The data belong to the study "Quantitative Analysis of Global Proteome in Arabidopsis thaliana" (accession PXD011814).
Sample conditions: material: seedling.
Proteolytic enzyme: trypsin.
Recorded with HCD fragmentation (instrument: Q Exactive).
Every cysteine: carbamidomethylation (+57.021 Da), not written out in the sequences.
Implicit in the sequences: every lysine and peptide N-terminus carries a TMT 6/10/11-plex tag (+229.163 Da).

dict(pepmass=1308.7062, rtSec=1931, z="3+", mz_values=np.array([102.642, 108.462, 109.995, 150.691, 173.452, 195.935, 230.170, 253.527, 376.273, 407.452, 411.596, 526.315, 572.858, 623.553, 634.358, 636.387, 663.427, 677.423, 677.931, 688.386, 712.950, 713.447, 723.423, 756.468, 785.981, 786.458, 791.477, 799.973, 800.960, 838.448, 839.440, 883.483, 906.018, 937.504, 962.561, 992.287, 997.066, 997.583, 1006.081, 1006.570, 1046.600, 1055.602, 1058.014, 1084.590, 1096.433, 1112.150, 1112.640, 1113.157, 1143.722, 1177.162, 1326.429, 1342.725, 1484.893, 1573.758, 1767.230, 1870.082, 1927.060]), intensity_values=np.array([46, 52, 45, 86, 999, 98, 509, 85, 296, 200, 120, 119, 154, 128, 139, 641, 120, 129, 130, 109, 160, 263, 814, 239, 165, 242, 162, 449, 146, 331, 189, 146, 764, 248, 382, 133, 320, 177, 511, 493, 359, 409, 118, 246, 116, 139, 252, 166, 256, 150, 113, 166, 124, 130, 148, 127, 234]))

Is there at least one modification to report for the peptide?
None.

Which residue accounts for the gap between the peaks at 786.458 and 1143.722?
The separation is 357.264, consistent with lysine (K) with a TMT 6/10/11-plex tag at residue mass 357.258.

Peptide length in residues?
A total of 30 residues.

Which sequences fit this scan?
VNITEKPIASSPDLSVLQSEDSAFVDSPYK
Chance of being right: 99%
Close rivals: -

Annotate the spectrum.
376.27 [y1], 636.39 [y3], 723.42 [y4], 838.45 [y5], 937.50 [y6], 1084.59 [y7], 1573.76 [y12], 786.46 [b5], 1143.72 [b6], 677.42 [b8 2+], 712.95 [b9 2+], 756.47 [b10 2+], 799.97 [b11 2+], 906.02 [b13 2+], 962.56 [b14 2+], 1006.08 [b15 2+], 1055.60 [b16 2+], 1112.15 [b17 2+], 791.48 [b11-NH3 2+], 997.07 [b15-H2O 2+], 997.58 [b15-NH3 2+], 1046.60 [b16-H2O 2+], 230.17 [cleaved tag], 713.45 [b9 2+ isotope]

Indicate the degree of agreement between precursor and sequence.
-1.4 ppm, based on a calculated m/z of 1308.7081.